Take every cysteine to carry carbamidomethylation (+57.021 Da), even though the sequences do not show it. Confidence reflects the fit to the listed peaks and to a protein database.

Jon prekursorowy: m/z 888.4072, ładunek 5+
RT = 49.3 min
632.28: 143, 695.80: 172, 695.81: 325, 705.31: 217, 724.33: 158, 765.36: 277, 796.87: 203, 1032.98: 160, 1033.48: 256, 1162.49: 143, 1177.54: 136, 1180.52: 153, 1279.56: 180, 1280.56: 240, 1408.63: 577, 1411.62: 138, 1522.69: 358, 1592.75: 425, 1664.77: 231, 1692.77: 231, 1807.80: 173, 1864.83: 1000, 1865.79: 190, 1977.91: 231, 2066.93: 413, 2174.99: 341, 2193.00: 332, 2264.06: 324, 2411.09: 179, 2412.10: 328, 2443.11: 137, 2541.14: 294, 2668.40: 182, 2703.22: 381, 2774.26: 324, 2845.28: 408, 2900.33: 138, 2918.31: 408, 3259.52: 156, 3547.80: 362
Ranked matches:
  RPN[Deamidated]GYNQSNFTQIAAAYEFAQSIGDYSTNSPNHHGTPPQR picked at isotope +1 | favoured, 70%
  RPN[Deamidated]GYNQSNFTQ[Deamidated]IAAAYEFAQSIGDYSTNSPNHHGTPPQR | outside chance, 5%
  RPN[Deamidated]GYNQSNFTQIAAAYEFAQ[Deamidated]SIGDYSTNSPNHHGTPPQR | outside chance, 5%
Precursor neutral mass: 4437.000 Da (M+1 peak)
Matched peaks, assuming the first:
b11-NH3++ 632.28
b12-H2O++ 695.81
y14++ 765.36
b14++ 796.87
y19++ 1032.98
y19++ 13C 1033.48
b10-NH3 1162.49
b11 1280.56
b12 1408.63
b14 1592.75
y15 1692.77
y16 1807.80
y17 1864.83
y18 1977.91
y20-H2O 2174.99
y20 2193.00
y21 2264.06
y22 2411.09
y22 13C 2412.10
b22-NH3 2443.11
y24 2703.22
y25 2774.26
y26 2845.28

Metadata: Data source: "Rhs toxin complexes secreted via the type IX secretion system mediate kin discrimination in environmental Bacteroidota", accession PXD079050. Material from Chryseobacterium nematophagum was analysed. Sample details: material: culture supernatant (secreted proteins); genotype: wild type; time: overnight culture; extract: TCA precipitation. The proteins were cleaved with trypsin. The instrument was timsTOF HT.